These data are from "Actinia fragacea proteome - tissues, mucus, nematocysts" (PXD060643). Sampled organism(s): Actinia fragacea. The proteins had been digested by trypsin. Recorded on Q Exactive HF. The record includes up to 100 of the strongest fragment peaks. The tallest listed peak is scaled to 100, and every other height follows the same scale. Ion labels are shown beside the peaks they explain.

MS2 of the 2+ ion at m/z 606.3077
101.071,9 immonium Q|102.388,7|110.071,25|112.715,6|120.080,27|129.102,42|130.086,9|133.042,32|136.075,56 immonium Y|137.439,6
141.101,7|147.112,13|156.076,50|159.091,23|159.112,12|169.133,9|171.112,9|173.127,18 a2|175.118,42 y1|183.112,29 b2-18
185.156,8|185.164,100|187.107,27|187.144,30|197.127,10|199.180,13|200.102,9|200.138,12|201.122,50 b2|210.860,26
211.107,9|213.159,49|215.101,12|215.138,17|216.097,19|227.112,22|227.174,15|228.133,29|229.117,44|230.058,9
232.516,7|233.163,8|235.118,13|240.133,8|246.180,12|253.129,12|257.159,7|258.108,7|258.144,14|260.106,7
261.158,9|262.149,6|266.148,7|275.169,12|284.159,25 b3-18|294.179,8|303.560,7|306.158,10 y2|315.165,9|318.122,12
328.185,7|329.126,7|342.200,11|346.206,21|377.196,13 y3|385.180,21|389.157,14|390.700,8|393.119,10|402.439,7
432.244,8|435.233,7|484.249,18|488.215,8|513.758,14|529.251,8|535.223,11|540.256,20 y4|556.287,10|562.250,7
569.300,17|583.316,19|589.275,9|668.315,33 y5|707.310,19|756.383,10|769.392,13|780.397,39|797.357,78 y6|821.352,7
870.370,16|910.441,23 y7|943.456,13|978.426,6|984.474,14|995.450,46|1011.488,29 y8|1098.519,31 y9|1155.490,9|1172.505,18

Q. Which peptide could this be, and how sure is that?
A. ISTIEQYAMR, very high

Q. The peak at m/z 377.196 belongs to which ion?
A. m/z 377.196 is y3: the last 3 residues (AMR), charge 1+.

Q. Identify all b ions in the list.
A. b2.

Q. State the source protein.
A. T-complex protein 1 subunit epsilon (LOC116295640, A0A6P8I3I3, Actinia tenebrosa), residues 446 to 455.

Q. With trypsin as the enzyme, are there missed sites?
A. There are none.